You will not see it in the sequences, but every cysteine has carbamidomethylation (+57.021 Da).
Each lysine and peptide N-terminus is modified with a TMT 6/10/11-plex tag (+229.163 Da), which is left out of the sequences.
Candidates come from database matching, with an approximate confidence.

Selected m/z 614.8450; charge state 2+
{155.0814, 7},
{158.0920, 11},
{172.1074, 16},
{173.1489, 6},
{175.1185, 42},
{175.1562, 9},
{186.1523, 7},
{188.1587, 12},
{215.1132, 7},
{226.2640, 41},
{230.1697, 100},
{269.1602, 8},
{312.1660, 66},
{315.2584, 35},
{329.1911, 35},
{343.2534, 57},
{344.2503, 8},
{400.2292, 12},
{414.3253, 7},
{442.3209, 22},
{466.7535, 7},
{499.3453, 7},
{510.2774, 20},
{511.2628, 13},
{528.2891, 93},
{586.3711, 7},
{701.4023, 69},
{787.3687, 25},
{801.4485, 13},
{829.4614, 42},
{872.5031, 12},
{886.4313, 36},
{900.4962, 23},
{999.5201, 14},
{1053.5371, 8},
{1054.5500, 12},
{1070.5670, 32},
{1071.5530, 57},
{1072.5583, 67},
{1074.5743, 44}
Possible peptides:
  LVGSDQAPGR, probability 99%
PTMs: only the fixed ones; Calculated mass: 1227.6774 Da; Precursor error: -1.6 ppm; Share of listed intensity explained: 66%; Bond coverage: 8 of 9; Protein: Rab-like protein 6 (RABL6, Q3YEC7); Protein positions: 8-17; Residues the ladder does not order: P8-G9
Assignments: cleaved tag 230.1697 | y5 528.2891 | b5 701.4023 | y3-NH3 312.1660 | b1 343.2534 | b6 829.4614 | y1 175.1185 | y9 886.4313 | a1 315.2584 | y3 329.1911 | y8 787.3687 | b7 900.4962 | b2 442.3209 | y5-NH3 511.2628 | y4 400.2292 | a7 872.5031 | y1-NH3 158.0920 | internal PG 155.0814 | b4 586.3711 | a2 414.3253 | y2-NH3 215.1132 | b3 499.3453

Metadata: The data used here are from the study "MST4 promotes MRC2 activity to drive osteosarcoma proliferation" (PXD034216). Taxonomy: Homo sapiens. Sample details: strain: SaOS-2; material: osteosarcoma cells; tmt mix: MST4 overexpression and empty vector control, three replicates each. The proteins underwent trypsin digestion. Mass spectrometer Orbitrap Fusion, fragmentation HCD.